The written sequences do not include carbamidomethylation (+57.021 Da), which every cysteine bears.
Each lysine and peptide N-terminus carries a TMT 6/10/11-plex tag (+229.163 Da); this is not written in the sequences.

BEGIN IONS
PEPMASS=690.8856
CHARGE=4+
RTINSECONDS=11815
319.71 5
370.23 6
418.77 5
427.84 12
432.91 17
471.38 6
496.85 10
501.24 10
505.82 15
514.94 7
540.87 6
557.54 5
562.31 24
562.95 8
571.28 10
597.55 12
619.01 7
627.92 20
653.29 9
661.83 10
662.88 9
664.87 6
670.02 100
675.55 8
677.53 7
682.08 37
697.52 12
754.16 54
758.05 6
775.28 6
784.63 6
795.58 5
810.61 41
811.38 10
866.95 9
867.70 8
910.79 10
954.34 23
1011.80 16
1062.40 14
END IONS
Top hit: GTIHTDSSLILAEITDKFGQR
Confidence in the match: secure, 99%
Not ruled out: none in contention
Modifications: only the fixed ones; Explained intensity: 52%; Bond coverage: 12 of 20; From protein: Guanine deaminase (Gda, Q9WTT6); Location: 143-163; Measured neutral mass: 2759.513 Da
Assigned peaks:
  754.16 y(11)^2
  810.61 y(12)^2
  954.34 y(15)^2
  627.92 b(10)^2
  432.91 y(5)^2
  1011.80 y(16)^2
  1062.40 y(17)^2
  697.52 y(10)^2
  427.84 b(6)^2
  597.55 y(8)^2
  661.83 y(9)^2
  571.28 b(9)^2
  910.79 y(14)^2
  501.24 b(3)
  866.95 y(13)^2
  675.55 b(11)-H2O^2
  619.01 b(10)-H2O^2
  514.94 b(8)^2
  471.38 b(7)^2
  784.63 b(13)^2
  319.71 b(4)^2

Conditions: In terms of species, the sample is from Rattus norvegicus. Liver homogenised, or plasma depleted of six abundant proteins; SDS denaturation, TCEP/iodoacetamide, acetone precipitation, trypsin/LysC digest, TMT labelling, high-pH reversed-phase fractionation into 8 fractions; nanoLC C18 75 cm, Orbitrap Fusion Lumos SPS-MS3. Conditions of this sample: strain: Han Wistar (RjHan:WI); time: 12 weeks on diet; diet: CDAA and CSAA animals mixed in one TMT plex. Digestion was done with trypsin. Instrument: Orbitrap Fusion Lumos (fragmentation by CID). Fragment tolerance: 0.5 m/z.